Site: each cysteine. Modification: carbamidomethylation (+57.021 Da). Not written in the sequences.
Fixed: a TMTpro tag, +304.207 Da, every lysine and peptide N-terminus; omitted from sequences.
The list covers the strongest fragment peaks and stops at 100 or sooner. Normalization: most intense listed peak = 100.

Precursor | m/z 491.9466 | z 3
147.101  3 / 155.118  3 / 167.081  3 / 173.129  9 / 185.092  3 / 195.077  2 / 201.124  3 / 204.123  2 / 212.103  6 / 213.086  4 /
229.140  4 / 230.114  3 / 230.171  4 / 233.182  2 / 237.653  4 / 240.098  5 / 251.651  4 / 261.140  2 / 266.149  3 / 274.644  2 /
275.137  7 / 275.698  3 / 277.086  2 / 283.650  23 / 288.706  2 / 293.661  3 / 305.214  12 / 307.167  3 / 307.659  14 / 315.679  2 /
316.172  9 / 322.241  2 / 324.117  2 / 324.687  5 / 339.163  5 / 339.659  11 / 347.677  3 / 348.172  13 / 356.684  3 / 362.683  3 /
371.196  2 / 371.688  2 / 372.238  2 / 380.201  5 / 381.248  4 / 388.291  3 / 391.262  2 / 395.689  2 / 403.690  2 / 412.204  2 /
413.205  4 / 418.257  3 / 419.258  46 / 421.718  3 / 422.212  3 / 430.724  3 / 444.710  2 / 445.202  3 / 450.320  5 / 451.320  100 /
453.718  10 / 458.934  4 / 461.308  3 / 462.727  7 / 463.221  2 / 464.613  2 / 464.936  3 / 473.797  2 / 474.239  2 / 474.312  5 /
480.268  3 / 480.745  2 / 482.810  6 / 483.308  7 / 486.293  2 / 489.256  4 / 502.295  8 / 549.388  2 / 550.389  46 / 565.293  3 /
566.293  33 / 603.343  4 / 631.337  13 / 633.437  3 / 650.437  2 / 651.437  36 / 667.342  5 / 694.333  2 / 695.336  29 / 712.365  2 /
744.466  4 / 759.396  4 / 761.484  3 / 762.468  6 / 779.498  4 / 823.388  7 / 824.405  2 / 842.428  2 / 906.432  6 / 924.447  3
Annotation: 451.320 (y1 +K), 550.389 (y2 +V), 275.698 (y2^2), 651.437 (y3 +T), 779.498 (y4 +Q), 419.258 (b1 +N), 566.293 (b2 +M(+15.99)), 695.336 (b3 +E), 823.388 (b4 +Q), 924.447 (b5 +T), 761.484 (y4-H2O), 762.468 (y4-NH3), 381.248 (y4-H2O^2), 502.295 (b2-CH4SO), 631.337 (b3-CH4SO), 759.396 (b4-CH4SO), 906.432 (b5-H2O), 391.262 (a1), 667.342 (a3), 173.129 (int. TV-CO), 201.124 (int. TV), 212.103 (int. QT-H2O), 230.114 (int. QT), 277.086 (int. M(+15.99)E), 305.214 (tag ion), 824.405 (b4+i)
Sequence: NM(+15.99)EQTVK 99%
Formula: C50[13C]14H110N12[15N]4O20S; Mass error: +1.7 ppm; Explained intensity: 57%; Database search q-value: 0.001; Precursor neutral mass: 1472.818 Da; Order not fixed by the main ion series: none

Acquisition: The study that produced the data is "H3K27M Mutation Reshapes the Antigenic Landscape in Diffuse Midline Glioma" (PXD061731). The biological material was derived from Homo sapiens. Sample conditions: strain: BT245; material: cells; genotype: H3K27M mutant (parental); health: diffuse midline glioma, H3K27-altered; treatment: untreated; medium: tumour stem medium; extract: HLA class I immunoprecipitation (W6/32). The digest was prepared with trypsin. Tandem mass spectra were obtained on Orbitrap Exploris 480 by means of HCD fragmentation.